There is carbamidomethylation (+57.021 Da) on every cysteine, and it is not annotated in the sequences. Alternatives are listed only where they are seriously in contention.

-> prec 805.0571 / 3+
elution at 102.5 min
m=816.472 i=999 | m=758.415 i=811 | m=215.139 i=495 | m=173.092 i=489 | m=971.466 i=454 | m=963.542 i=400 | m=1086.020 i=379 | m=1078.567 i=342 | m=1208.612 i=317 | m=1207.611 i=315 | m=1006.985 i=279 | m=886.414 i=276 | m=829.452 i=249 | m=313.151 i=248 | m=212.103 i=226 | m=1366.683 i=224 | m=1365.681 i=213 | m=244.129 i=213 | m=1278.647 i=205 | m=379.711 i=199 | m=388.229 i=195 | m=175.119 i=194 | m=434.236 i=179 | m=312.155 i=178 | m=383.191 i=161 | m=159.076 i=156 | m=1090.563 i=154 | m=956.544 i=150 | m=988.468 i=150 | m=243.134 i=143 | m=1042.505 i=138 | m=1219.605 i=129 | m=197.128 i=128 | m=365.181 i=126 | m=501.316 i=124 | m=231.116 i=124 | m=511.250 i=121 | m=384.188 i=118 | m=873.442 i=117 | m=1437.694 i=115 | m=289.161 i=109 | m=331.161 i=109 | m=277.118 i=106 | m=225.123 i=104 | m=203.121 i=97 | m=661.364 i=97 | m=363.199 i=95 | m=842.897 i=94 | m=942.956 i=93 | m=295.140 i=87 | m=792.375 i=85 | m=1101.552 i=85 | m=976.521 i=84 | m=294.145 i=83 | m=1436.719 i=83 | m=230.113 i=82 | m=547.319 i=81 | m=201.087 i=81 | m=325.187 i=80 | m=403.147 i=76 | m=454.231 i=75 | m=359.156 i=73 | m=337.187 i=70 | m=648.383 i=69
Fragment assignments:
159.076 internal SA
175.119 y(1)
212.103 internal PN
215.139 a(2)
225.123 b(2)-H2O
230.113 internal SAA
243.134 b(2)
312.155 b(3)-H2O
325.187 internal PNI
363.199 y(3)
379.711 y(7)^2
383.191 b(4)-H2O
434.236 y(4)
454.231 b(5)-H2O
511.250 b(6)-H2O
547.319 y(5)
661.364 y(6)
758.415 y(7)
792.375 y(16)^2
829.452 y(8)
842.897 y(17)^2
886.414 y(18)^2
942.956 y(19)^2
971.466 y(20)^2
976.521 y(9)
1006.985 y(21)^2
1042.505 y(22)^2
1086.020 y(23)^2
1090.563 y(11)
1219.605 y(12)
Hits:
* ELSAAGLSTGIGDEGGFAPNIASTR and a sodium ion in place of a proton (+21.982 Da), position not fixed by the fragments [90%]
Species: Ruegeria pomeroyi

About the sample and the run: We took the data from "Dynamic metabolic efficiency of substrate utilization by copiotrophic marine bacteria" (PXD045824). Organisms in this study: Alteromonas macleodii and Ruegeria pomeroyi DSS-3. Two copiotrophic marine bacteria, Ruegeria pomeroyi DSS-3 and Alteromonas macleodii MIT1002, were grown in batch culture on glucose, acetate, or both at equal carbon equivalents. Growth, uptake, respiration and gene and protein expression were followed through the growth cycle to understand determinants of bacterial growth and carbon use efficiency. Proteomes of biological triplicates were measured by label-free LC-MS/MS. Sample conditions: strain: DSS-3; material: cells; medium: glucose + acetate. Proteins were subjected to digestion with trypsin. The mass spectrometer used for acquisition was Orbitrap Fusion.